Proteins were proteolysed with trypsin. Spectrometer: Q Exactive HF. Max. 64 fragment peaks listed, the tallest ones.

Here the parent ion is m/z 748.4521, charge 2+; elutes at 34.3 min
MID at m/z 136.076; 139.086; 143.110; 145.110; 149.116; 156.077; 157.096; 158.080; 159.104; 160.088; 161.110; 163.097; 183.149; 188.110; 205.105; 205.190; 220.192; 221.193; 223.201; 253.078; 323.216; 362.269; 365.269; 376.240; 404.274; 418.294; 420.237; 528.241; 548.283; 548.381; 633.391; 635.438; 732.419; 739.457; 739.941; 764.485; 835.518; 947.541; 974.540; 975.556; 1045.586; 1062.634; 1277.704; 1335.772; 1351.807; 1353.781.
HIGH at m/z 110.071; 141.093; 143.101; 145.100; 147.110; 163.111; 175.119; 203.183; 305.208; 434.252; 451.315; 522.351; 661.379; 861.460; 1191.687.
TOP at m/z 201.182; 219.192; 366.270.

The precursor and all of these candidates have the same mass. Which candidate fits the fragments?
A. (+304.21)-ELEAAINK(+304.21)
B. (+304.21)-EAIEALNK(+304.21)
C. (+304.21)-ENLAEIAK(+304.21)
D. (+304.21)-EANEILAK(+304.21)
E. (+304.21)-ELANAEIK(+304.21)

It is C, (+304.21)-ENLAEIAK(+304.21). Matched b and y ions by option: 4 for A, 4 for B, 12 for C, 8 for D and 6 for E.

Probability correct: 0.99
Marked peaks: 451.315 y1, 522.351 y2, 635.438 y3, 764.485 y4, 835.518 y5, 1062.634 y7, 434.252 b1, 661.379 b3, 732.419 b4, 861.460 b5, 974.540 b6, 1045.586 b7, 633.391 a3, 739.457 precursor-H2O++, 739.941 precursor-NH3++